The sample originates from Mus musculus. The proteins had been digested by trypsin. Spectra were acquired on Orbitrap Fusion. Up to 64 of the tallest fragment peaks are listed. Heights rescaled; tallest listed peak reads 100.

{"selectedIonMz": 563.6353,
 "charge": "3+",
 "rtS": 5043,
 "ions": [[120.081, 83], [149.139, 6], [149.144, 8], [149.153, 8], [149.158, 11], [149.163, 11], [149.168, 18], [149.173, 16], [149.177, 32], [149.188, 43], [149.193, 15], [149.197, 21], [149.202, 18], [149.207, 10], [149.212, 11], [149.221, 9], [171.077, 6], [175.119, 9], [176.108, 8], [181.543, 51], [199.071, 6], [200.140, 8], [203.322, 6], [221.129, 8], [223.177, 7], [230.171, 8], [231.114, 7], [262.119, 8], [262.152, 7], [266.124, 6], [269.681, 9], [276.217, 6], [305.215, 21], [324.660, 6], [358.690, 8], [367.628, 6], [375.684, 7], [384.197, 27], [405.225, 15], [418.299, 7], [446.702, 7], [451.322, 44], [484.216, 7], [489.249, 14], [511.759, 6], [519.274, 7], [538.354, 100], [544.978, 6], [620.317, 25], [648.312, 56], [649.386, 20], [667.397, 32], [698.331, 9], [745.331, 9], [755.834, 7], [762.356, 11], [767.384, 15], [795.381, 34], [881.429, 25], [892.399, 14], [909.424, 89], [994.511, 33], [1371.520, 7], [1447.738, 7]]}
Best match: FTRNEFNLESK[TMTpro]
ID confidence: 99%
PTMs: a TMTpro tag on K11 | Precursor mass error: -0.8 ppm | Cleavages seen: 8 of 10 | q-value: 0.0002 | Residues whose order the peaks leave open: F1-R3
What each peak is: y2 (538.354), b7 (909.424), immonium F (120.081), b5 (648.312), y1 (451.322), b6 (795.381), y3 (667.397), a7 (881.429), a5 (620.317), cleaved tag (305.215), y3-H2O (649.386), b3 (405.225), a6 (767.384), b7-NH3 (892.399), y2++ (269.681), a2 (221.129), internal-FN (262.119), b7-NH3++ (446.702), b2-H2O (231.114), b4 (519.274), b5++ (324.660), b8++ (511.759)